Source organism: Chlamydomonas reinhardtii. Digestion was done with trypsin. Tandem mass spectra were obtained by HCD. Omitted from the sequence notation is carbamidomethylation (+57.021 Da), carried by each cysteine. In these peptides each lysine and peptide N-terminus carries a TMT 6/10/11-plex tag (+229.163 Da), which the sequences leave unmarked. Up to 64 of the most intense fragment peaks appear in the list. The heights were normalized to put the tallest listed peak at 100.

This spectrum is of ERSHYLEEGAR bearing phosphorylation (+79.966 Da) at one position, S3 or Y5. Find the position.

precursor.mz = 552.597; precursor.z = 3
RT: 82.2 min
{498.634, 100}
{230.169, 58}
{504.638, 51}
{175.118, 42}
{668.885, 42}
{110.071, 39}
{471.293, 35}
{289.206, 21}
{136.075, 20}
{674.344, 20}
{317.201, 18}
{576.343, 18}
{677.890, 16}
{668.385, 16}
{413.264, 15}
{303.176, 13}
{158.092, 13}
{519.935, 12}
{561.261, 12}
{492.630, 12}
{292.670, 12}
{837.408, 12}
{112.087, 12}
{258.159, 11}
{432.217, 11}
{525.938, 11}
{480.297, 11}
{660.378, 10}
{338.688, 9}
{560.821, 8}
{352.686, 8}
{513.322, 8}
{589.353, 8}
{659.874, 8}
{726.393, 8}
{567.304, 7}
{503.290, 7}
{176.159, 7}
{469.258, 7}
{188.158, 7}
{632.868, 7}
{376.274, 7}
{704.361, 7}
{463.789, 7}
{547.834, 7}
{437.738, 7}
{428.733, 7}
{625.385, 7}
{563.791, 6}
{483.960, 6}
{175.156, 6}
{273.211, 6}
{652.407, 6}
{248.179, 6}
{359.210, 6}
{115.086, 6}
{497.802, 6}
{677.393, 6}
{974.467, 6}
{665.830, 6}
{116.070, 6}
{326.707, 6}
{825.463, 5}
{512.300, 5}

Position of the modification: S3. Written out: ERS(ph)HYLEEGAR. S3, not Y5, is consistent with y(7)+ at 837.408 and y(8)+ at 974.467.

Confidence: 0.99
Peak labels: immonium H 110.071, immonium R-NH3 112.087, immonium Y 136.075, y(1)-NH3+ 158.092, y(1)+ 175.118, cleaved tag 230.169, b(2)++ 258.159, b(3)-H3PO4++ 292.670, y(3)+ 303.176, b(1)+ 359.210, y(4)+ 432.217, p-H3PO4+++ 519.935, y(5)+ 561.261, b(7)-H3PO4++ 563.791, y(6)+ 674.344, y(7)+ 837.408, y(8)+ 974.467